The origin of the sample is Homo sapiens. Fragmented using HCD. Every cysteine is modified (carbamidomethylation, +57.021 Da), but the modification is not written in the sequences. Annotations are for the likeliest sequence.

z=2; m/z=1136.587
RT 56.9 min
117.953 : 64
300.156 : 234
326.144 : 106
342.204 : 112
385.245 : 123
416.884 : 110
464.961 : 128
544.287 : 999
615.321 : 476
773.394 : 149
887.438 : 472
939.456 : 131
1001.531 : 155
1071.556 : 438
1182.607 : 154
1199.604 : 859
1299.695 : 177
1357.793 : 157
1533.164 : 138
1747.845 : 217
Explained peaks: 544.287 = y(6), 615.321 = y(7), 773.394 = y(9), 887.438 = y(10), 1071.556 = y(12), 342.204 = b(3), 300.156 = int LDA
Plausible peptides:
  LLDALTTDMVQAINSAAPTGGGR 90%
PTMs: none
Chemical formula: C95H162N28O34S
Backbone bonds with an ion: 6 of 22
From protein: SPARC-related modular calcium-binding protein 1 (SMOC1, Q9H4F8)
Species: Homo sapiens
Precursor neutral mass: 2271.159 Da